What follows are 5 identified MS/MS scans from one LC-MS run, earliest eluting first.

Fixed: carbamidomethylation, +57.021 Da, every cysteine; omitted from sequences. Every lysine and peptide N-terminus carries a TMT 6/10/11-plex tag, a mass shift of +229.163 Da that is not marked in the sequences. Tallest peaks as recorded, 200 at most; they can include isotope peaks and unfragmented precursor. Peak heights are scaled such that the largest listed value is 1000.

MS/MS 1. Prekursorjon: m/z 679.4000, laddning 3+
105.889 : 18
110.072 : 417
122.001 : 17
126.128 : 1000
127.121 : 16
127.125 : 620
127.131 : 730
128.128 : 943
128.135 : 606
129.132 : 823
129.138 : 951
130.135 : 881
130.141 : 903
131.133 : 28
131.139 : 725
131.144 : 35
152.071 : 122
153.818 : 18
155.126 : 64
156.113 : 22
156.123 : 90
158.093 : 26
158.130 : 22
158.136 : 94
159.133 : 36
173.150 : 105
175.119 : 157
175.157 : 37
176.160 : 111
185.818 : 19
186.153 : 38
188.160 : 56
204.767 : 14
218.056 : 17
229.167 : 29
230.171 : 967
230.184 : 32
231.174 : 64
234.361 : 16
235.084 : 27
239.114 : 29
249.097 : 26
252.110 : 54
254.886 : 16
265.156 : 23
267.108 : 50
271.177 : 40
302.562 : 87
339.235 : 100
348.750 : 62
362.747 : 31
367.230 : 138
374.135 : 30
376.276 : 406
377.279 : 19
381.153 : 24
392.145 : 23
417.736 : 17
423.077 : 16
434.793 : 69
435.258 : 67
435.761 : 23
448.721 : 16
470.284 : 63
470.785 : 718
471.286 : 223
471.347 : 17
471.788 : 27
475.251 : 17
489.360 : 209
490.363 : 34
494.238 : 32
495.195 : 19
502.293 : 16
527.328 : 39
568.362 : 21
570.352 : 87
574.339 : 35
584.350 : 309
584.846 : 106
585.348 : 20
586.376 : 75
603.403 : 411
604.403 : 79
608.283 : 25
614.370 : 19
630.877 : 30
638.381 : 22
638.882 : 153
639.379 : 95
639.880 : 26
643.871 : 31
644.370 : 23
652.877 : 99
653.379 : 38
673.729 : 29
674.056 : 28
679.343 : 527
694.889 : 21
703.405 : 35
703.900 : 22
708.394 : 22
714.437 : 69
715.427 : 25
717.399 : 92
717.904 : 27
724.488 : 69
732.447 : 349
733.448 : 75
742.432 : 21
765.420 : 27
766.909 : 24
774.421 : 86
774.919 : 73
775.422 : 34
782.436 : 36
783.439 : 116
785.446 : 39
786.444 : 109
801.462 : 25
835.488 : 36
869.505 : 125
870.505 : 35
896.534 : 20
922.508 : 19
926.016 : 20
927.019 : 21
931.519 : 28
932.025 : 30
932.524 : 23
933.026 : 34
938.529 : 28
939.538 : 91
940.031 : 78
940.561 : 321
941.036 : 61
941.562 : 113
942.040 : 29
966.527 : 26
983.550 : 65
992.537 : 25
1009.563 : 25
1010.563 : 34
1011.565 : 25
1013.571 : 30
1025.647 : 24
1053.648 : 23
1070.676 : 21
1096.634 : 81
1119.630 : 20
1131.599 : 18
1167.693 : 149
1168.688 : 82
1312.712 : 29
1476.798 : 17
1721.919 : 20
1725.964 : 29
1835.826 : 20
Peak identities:
- H immonium, 110.072
- reporter, 126.128
- reporter, 127.121
- reporter, 127.125
- reporter, 127.131
- reporter, 128.128
- reporter, 128.135
- reporter, 129.132
- reporter, 129.138
- reporter, 130.135
- reporter, 130.141
- reporter, 131.133
- reporter, 131.139
- reporter, 131.144
- whole tag, 230.171
- whole tag M+1, 231.174
- internal HE-CO, 239.114
- internal HE-H2O, 249.097
- internal NH, 252.110
- internal HE, 267.108
- a1, 339.235
- b2++, 362.747
- b1, 367.230
- y1, 376.276
- y1 M+1, 377.279
- internal NHE, 381.153
- y5++, 435.258
- y5++ M+1, 435.761
- b4++, 470.785
- b4++ M+1, 471.286
- y2-H2O, 471.347
- b4++ M+2, 471.788
- y2, 489.360
- y2 M+1, 490.363
- internal LNHE, 494.238
- internal NHEN, 495.195
- b5++, 527.328
- internal KTD, 574.339
- b6++, 584.350
- b6++ M+1, 584.846
- b6++ M+2, 585.348
- y3-NH3, 586.376
- y3, 603.403
- y3 M+1, 604.403
- b7-H2O++, 643.871
- b7-H2O++ M+1, 644.370
- b7++, 652.877
- b7++ M+1, 653.379
- precursor-NH3+++, 673.729
- b8-H2O++, 708.394
- y4-H2O, 714.437
- y4-NH3, 715.427
- b8++, 717.399
- b8++ M+1, 717.904
- b2, 724.488
- y4, 732.447
- y4 M+1, 733.448
- b9-H2O++, 765.420
- b9++, 774.421
- b9++ M+1, 774.919
- b9++ M+2, 775.422
- y10++, 835.488
- y5, 869.505
- y5 M+1, 870.505
- b4, 940.561
- b4 M+1, 941.562
- y6-NH3, 966.527
- y6, 983.550
- a5, 1025.647
- b5, 1053.648
- y7, 1096.634
- b6, 1167.693
- b6 M+1, 1168.688
- y9, 1312.712
Possible sequences:
1) HKTDLNHENLK (99%)
Precursor mass error: -0.1 ppm | Source protein: Creatine kinase M-type (Ckm, P07310) | Position in protein: 106-116 | Taxon: Mus musculus | Order taken from the database: T3-D4

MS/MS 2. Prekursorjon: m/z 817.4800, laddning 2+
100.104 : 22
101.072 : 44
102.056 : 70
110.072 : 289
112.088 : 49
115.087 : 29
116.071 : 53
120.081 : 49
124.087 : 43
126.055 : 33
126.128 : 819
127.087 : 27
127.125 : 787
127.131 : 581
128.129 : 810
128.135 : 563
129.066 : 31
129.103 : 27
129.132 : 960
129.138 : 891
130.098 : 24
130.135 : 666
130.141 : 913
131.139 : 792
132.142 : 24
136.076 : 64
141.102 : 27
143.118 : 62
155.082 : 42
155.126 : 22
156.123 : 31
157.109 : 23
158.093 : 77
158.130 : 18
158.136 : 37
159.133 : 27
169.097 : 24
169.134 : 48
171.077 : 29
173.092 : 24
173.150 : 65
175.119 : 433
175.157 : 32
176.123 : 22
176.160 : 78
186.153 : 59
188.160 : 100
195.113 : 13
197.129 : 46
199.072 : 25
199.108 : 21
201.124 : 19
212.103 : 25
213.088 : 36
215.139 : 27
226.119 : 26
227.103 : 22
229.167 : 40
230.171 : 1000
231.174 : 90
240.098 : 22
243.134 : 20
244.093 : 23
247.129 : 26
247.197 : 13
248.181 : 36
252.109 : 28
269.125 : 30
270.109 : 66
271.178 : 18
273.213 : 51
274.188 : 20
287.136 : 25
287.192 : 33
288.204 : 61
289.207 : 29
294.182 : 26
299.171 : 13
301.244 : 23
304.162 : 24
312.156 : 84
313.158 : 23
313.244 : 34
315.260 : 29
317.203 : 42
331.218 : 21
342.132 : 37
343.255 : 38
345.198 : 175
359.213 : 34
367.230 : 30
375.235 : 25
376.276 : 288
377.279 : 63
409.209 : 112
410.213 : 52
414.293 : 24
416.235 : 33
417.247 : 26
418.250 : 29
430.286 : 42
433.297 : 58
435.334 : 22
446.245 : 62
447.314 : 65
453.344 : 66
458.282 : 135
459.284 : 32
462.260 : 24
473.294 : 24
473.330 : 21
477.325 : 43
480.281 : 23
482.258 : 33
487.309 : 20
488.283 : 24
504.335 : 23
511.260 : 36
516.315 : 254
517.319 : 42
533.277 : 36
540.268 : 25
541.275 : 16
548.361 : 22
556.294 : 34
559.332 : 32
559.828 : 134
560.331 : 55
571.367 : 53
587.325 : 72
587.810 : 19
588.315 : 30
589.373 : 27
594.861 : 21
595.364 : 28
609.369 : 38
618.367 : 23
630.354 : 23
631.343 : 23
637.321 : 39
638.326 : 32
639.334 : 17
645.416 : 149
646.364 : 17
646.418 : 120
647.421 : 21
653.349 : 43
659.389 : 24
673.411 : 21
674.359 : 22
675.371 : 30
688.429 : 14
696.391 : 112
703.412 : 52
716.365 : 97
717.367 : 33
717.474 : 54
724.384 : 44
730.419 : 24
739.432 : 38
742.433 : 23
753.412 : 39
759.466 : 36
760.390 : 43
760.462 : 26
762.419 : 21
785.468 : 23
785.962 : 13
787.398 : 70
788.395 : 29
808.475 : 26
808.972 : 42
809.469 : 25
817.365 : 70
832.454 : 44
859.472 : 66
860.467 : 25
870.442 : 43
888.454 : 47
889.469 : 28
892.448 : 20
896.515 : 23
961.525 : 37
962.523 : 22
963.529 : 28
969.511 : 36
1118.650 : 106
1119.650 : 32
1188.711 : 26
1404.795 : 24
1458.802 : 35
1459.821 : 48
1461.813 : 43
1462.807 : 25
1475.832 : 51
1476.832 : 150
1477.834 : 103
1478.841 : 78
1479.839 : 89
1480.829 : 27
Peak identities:
- E immonium, 102.056
- R-NH3 immonium, 112.088
- reporter, 126.128
- reporter, 127.125
- reporter, 127.131
- reporter, 128.129
- reporter, 128.135
- reporter, 129.132
- reporter, 129.138
- reporter, 130.135
- reporter, 130.141
- reporter, 131.139
- reporter M+1, 132.142
- y1-H2O, 157.109
- y1-NH3, 158.093
- y1, 175.119
- y1 M+1, 176.123
- whole tag, 230.171
- whole tag M+1, 231.174
- y2-NH3, 287.136
- y2, 304.162
- b1, 317.203
- y3, 417.247
- a2, 418.250
- b2, 446.245
- y4, 516.315
- y4 M+1, 517.319
- b3, 533.277
- b6++, 559.828
- b6++ M+1, 560.331
- y8++, 594.861
- y8++ M+1, 595.364
- a4, 618.367
- y5, 631.343
- b4, 646.364
- y9++, 659.389
- b9++, 730.419
- precursor-H2O++, 808.475
- precursor-NH3++, 808.972
- precursor-NH3++ M+1, 809.469
- b6, 1118.650
- b6 M+1, 1119.650
- y8, 1188.711
Possible sequences:
1) SESLKDVLER (98%)
Precursor mass error: +0.1 ppm | Source protein: Bisphosphoglycerate mutase (Bpgm, P15327) | Position in protein: 155-164 | Taxon: Mus musculus | Order taken from the database: none

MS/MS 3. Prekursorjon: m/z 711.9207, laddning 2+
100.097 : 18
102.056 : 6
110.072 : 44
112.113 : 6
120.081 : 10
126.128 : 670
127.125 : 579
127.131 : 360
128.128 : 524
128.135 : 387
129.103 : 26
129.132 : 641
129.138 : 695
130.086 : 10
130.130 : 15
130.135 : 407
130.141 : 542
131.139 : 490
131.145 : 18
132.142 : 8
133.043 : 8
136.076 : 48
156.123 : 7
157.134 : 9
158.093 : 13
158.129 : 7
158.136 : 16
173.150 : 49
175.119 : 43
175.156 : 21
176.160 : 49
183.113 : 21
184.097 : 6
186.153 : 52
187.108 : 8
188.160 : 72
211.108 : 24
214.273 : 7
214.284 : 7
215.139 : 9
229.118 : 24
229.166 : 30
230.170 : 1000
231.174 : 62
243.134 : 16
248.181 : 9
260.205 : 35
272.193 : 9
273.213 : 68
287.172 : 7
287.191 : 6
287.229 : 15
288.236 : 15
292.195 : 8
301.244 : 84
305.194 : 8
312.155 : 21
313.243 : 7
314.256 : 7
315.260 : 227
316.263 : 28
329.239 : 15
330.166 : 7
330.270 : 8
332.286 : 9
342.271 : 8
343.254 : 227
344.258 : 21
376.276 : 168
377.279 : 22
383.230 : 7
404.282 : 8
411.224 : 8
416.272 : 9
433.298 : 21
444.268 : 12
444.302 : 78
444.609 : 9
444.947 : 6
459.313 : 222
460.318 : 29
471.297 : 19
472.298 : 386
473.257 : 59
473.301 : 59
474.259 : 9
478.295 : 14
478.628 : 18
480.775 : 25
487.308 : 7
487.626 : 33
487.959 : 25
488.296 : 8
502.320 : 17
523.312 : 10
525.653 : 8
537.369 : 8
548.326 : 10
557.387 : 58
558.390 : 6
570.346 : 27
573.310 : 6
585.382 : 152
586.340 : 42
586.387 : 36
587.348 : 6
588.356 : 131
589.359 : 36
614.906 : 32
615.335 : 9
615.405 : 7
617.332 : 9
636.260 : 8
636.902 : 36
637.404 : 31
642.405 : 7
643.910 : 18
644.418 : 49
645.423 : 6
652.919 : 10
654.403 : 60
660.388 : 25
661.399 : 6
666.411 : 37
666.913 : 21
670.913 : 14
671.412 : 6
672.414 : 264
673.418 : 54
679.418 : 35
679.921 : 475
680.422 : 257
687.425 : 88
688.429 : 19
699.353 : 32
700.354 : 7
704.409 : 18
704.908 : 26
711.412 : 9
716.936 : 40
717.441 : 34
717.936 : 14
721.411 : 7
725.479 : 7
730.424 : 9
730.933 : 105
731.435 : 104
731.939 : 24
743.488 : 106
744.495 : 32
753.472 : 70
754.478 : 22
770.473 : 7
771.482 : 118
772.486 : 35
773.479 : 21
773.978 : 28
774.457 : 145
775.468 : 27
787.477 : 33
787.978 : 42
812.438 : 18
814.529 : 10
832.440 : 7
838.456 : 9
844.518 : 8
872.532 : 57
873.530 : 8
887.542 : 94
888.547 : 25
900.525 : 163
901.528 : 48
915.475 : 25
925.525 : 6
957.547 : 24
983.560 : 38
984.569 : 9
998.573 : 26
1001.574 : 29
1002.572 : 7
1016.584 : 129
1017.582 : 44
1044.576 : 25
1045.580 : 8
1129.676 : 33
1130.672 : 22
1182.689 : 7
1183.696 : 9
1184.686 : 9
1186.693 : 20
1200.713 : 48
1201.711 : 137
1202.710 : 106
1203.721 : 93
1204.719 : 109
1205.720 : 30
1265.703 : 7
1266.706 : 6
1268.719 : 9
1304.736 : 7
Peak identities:
- E immonium, 102.056
- reporter, 126.128
- reporter, 127.125
- reporter, 127.131
- reporter, 128.128
- reporter, 128.135
- reporter, 129.132
- reporter, 129.138
- reporter, 130.130
- reporter, 130.135
- reporter, 130.141
- reporter, 131.139
- reporter, 131.145
- reporter M+1, 132.142
- whole tag, 230.170
- whole tag M+1, 231.174
- internal ELS-H2O, 312.155
- a1, 315.260
- a1 M+1, 316.263
- internal ELS, 330.166
- b1, 343.254
- b1 M+1, 344.258
- y1, 376.276
- y1 M+1, 377.279
- a2, 444.302
- y2-CH4SO, 459.313
- y2-CH4SO M+1, 460.318
- b2, 472.298
- b2 M+1, 473.301
- y2, 523.312
- a3, 557.387
- a3 M+1, 558.390
- b3, 585.382
- b3 M+1, 586.387
- y3-CH4SO, 588.356
- y3-CH4SO M+1, 589.359
- a4, 644.418
- a4 M+1, 645.423
- b4-H2O, 654.403
- b4, 672.414
- b4 M+1, 673.418
- precursor-CH4SO++, 679.921
- precursor-CH4SO++ M+1, 680.422
- y4-CH4SO, 687.425
- y4-CH4SO M+1, 688.429
- a5, 743.488
- a5 M+1, 744.495
- b5-H2O, 753.472
- b5-H2O M+1, 754.478
- b5, 771.482
- b5 M+1, 772.486
- y5-CH4SO, 774.457
- y5, 838.456
- a6, 872.532
- a6 M+1, 873.530
- y6-CH4SO, 887.542
- y6-CH4SO M+1, 888.547
- b6, 900.525
- b6 M+1, 901.528
- b7-CH4SO, 983.560
- b7-CH4SO M+1, 984.569
- y7-CH4SO, 1016.584
- y7-CH4SO M+1, 1017.582
Possible sequences:
1) IELSVEM(ox)K (99%)
Precursor mass error: +4.4 ppm | Source protein: Titin (Ttn, A2ASS6) | Position in protein: 21084-21091 | Taxon: Mus musculus | Order taken from the database: none

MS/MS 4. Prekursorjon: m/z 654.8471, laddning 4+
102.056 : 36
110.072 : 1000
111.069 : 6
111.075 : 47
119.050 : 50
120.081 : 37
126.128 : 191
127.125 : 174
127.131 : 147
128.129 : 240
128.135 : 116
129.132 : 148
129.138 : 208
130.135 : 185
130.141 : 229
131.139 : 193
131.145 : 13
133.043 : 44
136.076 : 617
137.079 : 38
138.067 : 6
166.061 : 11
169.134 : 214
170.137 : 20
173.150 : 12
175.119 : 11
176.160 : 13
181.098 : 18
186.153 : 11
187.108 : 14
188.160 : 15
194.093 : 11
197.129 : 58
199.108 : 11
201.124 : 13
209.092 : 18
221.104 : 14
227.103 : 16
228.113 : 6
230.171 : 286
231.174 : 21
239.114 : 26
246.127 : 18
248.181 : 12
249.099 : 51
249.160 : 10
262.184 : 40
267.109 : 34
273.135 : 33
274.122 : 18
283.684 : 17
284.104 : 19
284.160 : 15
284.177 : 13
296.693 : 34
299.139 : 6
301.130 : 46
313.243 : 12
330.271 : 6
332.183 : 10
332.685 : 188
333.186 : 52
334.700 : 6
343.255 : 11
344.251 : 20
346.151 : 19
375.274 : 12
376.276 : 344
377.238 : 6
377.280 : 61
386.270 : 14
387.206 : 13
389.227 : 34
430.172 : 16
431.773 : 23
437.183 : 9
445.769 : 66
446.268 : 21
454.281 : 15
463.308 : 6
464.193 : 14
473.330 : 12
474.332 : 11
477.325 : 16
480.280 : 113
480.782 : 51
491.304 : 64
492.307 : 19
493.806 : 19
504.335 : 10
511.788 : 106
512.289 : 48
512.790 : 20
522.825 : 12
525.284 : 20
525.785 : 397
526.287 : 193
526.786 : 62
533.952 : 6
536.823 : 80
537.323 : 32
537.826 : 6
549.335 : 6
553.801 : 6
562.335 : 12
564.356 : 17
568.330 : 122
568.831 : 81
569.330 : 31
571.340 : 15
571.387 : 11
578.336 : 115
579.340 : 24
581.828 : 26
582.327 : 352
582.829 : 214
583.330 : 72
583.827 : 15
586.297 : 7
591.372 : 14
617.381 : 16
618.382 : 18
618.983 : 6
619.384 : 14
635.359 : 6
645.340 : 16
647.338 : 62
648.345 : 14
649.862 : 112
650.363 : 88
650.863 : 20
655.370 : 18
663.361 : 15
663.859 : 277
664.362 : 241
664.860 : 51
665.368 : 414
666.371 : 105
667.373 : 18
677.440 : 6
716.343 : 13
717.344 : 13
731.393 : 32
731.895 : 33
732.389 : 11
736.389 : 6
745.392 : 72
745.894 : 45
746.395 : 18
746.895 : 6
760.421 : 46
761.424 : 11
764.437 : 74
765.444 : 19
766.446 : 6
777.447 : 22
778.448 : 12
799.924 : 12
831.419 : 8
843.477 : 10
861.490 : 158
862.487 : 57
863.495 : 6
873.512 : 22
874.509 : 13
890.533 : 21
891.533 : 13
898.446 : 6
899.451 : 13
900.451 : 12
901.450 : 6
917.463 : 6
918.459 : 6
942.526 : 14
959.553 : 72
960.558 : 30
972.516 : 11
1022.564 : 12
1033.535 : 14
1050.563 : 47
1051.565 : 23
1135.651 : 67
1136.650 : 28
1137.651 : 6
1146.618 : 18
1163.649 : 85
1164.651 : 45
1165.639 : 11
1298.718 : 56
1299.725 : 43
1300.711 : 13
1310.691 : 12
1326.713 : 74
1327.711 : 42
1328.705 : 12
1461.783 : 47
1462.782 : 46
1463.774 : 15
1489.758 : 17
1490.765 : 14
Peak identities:
- E immonium, 102.056
- H immonium, 110.072
- H immonium M+1, 111.075
- reporter, 126.128
- reporter, 127.125
- reporter, 127.131
- reporter, 128.129
- reporter, 128.135
- reporter, 129.132
- reporter, 129.138
- reporter, 130.135
- reporter, 130.141
- reporter, 131.139
- reporter, 131.145
- C(cam) immonium, 133.043
- Y immonium, 136.076
- Y immonium M+1, 137.079
- internal PV-CO, 169.134
- internal PV-CO M+1, 170.137
- internal VS, 187.108
- internal PV, 197.129
- internal EP-CO, 199.108
- internal EP-H2O, 209.092
- internal EP, 227.103
- whole tag, 230.171
- whole tag M+1, 231.174
- internal HE-CO, 239.114
- internal LC-CO, 246.127
- internal HE-H2O, 249.099
- internal HE, 267.109
- internal YH-CO, 273.135
- internal LC, 274.122
- internal PVS, 284.160
- internal YH, 301.130
- b3++, 332.685
- b3++ M+1, 333.186
- y1, 376.276
- y1 M+1, 377.280
- b1, 386.270
- internal LLC, 387.206
- b4++, 389.227
- internal YHE, 430.172
- b5++, 445.769
- b5++ M+1, 446.268
- internal YYH, 464.193
- y2, 491.304
- y2 M+1, 492.307
- b6++, 525.785
- b6++ M+1, 526.287
- b6++ M+2, 526.786
- b2, 549.335
- y3, 578.336
- y3 M+1, 579.340
- b7++, 582.327
- b7++ M+1, 582.829
- b7++ M+2, 583.330
- b7++ M+3, 583.827
- b3-NH3, 647.338
- b3-NH3 M+1, 648.345
- b8++, 663.859
- b8++ M+1, 664.362
- b8++ M+2, 664.860
- y4, 665.368
- y4 M+1, 666.371
- y4 M+2, 667.373
- b9-H2O++, 736.389
- b9++, 745.392
- b9++ M+1, 745.894
- b9++ M+2, 746.395
- b9++ M+3, 746.895
- b4-NH3, 760.421
- b4-NH3 M+1, 761.424
- y5, 764.437
- y5 M+1, 765.444
- y5 M+2, 766.446
- b4, 777.447
- b4 M+1, 778.448
- y6-H2O, 843.477
- y6, 861.490
- y6 M+1, 862.487
- y6 M+2, 863.495
- b5-NH3, 873.512
- b5-NH3 M+1, 874.509
- b5, 890.533
- b5 M+1, 891.533
- y7-H2O, 972.516
- a6, 1022.564
- b6-NH3, 1033.535
- b6, 1050.563
- b6 M+1, 1051.565
- a7, 1135.651
- a7 M+1, 1136.650
- a7 M+2, 1137.651
- b7-NH3, 1146.618
- b7, 1163.649
- b7 M+1, 1164.651
- a8, 1298.718
- a8 M+1, 1299.725
- b8, 1326.713
- b8 M+1, 1327.711
- b8 M+2, 1328.705
Possible sequences:
1) RYDLLCLYYHEPVSSDK (99%)
Precursor mass error: +5.1 ppm | Source protein: Calsequestrin-2 (Casq2, O09161) | Position in protein: 48-64 | Taxon: Mus musculus | Order taken from the database: H10-E11

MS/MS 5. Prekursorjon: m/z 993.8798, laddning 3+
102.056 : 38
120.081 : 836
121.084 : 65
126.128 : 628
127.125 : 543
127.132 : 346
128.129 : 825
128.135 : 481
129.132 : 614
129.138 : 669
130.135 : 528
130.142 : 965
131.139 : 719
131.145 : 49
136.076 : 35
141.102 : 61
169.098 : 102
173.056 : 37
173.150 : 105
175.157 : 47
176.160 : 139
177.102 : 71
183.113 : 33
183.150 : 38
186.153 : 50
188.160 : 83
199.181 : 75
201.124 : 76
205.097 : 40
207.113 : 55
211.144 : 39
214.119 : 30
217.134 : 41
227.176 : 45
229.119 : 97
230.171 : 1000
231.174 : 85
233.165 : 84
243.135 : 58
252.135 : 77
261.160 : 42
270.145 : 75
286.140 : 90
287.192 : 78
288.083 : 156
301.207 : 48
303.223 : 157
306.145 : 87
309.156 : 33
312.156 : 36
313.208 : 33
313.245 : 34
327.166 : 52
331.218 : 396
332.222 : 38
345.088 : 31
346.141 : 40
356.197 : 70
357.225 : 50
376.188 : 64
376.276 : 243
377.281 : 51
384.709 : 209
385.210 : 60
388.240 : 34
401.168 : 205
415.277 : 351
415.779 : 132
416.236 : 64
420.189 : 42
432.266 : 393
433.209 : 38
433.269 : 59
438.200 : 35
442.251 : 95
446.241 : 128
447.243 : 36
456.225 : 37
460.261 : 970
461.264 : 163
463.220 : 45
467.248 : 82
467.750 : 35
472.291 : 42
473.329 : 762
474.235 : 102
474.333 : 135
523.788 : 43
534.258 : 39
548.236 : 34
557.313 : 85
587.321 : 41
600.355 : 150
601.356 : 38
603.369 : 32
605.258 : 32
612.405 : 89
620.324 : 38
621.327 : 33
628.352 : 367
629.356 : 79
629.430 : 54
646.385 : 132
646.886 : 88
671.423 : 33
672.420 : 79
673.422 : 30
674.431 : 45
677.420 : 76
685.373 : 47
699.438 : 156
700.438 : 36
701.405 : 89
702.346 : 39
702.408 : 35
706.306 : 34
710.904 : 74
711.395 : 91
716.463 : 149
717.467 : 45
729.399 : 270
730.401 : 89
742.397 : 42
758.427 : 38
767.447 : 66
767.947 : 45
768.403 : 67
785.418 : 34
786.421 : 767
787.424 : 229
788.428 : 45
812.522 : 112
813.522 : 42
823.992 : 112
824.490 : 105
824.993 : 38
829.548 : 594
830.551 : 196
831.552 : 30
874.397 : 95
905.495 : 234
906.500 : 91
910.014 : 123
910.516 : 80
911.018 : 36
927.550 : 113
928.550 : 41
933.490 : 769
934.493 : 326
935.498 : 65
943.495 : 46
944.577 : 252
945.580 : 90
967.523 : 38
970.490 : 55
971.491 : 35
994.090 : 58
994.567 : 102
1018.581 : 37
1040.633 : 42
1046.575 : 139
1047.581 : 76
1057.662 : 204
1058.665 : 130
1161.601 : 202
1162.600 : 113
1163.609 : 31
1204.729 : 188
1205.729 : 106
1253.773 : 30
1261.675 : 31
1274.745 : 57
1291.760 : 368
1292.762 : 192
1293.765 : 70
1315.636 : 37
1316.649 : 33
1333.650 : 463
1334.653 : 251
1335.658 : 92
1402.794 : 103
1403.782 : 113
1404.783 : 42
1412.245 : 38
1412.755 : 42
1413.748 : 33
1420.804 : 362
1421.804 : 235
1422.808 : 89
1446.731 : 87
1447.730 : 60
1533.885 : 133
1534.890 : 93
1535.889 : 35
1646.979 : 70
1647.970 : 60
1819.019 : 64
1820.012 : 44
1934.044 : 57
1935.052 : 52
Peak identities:
- E immonium, 102.056
- F immonium, 120.081
- F immonium M+1, 121.084
- reporter, 126.128
- reporter, 127.125
- reporter, 127.132
- reporter, 128.129
- reporter, 128.135
- reporter, 129.132
- reporter, 129.138
- reporter, 130.135
- reporter, 130.142
- reporter, 131.139
- reporter, 131.145
- internal PA-CO, 141.102
- internal PA, 169.098
- internal DG, 173.056
- internal GF-CO, 177.102
- internal IS-H2O, 183.113
- internal LI-CO, 199.181
- internal IS, 201.124
- internal GF, 205.097
- internal LI, 227.176
- internal ID, 229.119
- whole tag, 230.171
- whole tag M+1, 231.174
- internal FI-CO, 233.165
- internal IE, 243.135
- internal PAT-H2O, 252.135
- internal FI, 261.160
- internal PAT, 270.145
- internal IDG, 286.140
- internal DGD, 288.083
- a1, 303.223
- internal TGF, 306.145
- internal PATG, 327.166
- b1, 331.218
- b1 M+1, 332.222
- internal ISR, 357.225
- internal FID, 376.188
- y1, 376.276
- y1 M+1, 377.281
- internal IDGD, 401.168
- y5++, 415.277
- y5++ M+1, 415.779
- a2, 432.266
- internal GFID, 433.209
- a2 M+1, 433.269
- b2-H2O, 442.251
- b2, 460.261
- b2 M+1, 461.264
- internal SFLD, 463.220
- y2, 473.329
- internal PATGF, 474.235
- y2 M+1, 474.333
- b3, 557.313
- internal PATGFI, 587.321
- a4, 600.355
- a4 M+1, 601.356
- y3-NH3, 612.405
- b4, 628.352
- b4 M+1, 629.356
- y3, 629.430
- y9++, 646.385
- y9++ M+1, 646.886
- y4-NH3, 699.438
- y4-NH3 M+1, 700.438
- a5, 701.405
- a5 M+1, 702.408
- y10++, 710.904
- b5-H2O, 711.395
- y4, 716.463
- y4 M+1, 717.467
- b5, 729.399
- b5 M+1, 730.401
- a6, 758.427
- y11++, 767.447
- y11++ M+1, 767.947
- b6, 786.421
- b6 M+1, 787.424
- b6 M+2, 788.428
- y5-NH3, 812.522
- y5-NH3 M+1, 813.522
- y12++, 823.992
- y12++ M+1, 824.490
- y12++ M+2, 824.993
- y5, 829.548
- y5 M+1, 830.551
- y5 M+2, 831.552
- a7, 905.495
- a7 M+1, 906.500
- y14++, 910.014
- y14++ M+1, 910.516
- y14++ M+2, 911.018
- y6-NH3, 927.550
- y6-NH3 M+1, 928.550
- b7, 933.490
- b7 M+1, 934.493
- b7 M+2, 935.498
- y6, 944.577
- y6 M+1, 945.580
- y15++, 967.523
- a8, 1018.581
- y7-NH3, 1040.633
- b8, 1046.575
- b8 M+1, 1047.581
- y7, 1057.662
- y7 M+1, 1058.665
- b9, 1161.601
- b9 M+1, 1162.600
- b9 M+2, 1163.609
- y8, 1204.729
- y8 M+1, 1205.729
- y9, 1291.760
- y9 M+1, 1292.762
- y9 M+2, 1293.765
- b11-H2O, 1315.636
- b11-H2O M+1, 1316.649
- b11, 1333.650
- b11 M+1, 1334.653
- b11 M+2, 1335.658
- y10-H2O, 1402.794
- y10-NH3, 1403.782
- y10-NH3 M+1, 1404.783
- y10, 1420.804
- y10 M+1, 1421.804
- y10 M+2, 1422.808
- b12, 1446.731
- b12 M+1, 1447.730
- y11, 1533.885
- y11 M+1, 1534.890
- y11 M+2, 1535.889
- y12, 1646.979
- y12 M+1, 1647.970
- y14, 1819.019
- y14 M+1, 1820.012
- y15, 1934.044
- y15 M+1, 1935.052
Possible sequences:
1) TEPATGFIDGDLIESFLDISRPK (99%)
Precursor mass error: +5.7 ppm | Source protein: DNA damage-binding protein 1 (Ddb1, Q3U1J4) | Position in protein: 1082-1104 | Taxon: Mus musculus | Order taken from the database: G10-D11

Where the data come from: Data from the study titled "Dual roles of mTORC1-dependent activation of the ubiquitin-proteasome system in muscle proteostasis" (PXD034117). The material is from Mus musculus. Recorded for this sample: material: skeletal muscle. Enzymatic digestion was performed using trypsin. Acquired on Q Exactive HF.